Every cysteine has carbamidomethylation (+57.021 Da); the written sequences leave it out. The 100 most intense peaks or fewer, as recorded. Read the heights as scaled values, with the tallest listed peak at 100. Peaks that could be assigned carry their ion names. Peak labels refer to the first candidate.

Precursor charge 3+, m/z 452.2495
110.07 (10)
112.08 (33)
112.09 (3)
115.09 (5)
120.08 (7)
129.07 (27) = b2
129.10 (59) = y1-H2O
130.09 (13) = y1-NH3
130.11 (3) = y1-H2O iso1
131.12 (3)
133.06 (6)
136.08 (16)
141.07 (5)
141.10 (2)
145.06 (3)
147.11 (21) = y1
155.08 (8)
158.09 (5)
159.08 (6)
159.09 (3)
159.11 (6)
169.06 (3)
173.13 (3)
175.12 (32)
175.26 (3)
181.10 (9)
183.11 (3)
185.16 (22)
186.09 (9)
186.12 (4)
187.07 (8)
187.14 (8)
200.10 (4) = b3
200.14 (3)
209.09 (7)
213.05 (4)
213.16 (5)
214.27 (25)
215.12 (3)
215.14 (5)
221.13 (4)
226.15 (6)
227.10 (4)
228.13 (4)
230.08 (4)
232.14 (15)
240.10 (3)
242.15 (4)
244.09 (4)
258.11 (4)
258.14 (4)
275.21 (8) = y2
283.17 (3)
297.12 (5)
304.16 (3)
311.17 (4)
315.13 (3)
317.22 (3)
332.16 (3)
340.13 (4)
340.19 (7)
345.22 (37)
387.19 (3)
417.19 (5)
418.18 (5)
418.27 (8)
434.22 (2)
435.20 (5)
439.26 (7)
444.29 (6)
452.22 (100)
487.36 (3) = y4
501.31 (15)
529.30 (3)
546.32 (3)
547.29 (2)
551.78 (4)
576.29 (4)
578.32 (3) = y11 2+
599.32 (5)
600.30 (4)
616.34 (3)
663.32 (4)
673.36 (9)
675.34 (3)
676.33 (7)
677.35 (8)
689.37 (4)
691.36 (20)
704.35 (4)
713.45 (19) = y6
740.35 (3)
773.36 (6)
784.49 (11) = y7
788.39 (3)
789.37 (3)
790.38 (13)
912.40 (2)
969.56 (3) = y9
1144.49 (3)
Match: GAAGEGQAPELVKK
Confidence in the match: confident, 99%
Other contenders: none in contention
Molecular formula: C58H99N17O20; Error: +1.1 ppm; Bonds covered: 8 of 13; From protein: Glycerol-3-phosphate acyltransferase 2, mitochondrial (Gpat2, Q14DK4); Location: 130-143; Protein's organism: Mus musculus; Order not fixed by the main ion series: G1-A2, G4-E5, G6-Q7, P9-E10, L11-V12

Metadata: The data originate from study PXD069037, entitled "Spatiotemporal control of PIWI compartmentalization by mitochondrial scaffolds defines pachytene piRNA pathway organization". The biological material was derived from Mus musculus. Sample conditions: material: testis; genotype: wild type; time: adult; extract: immunoprecipitate. The protease used was trypsin. Instrument for these spectra: Q Exactive. Fragments with a clear isotope pattern were recalculated as singly charged ions.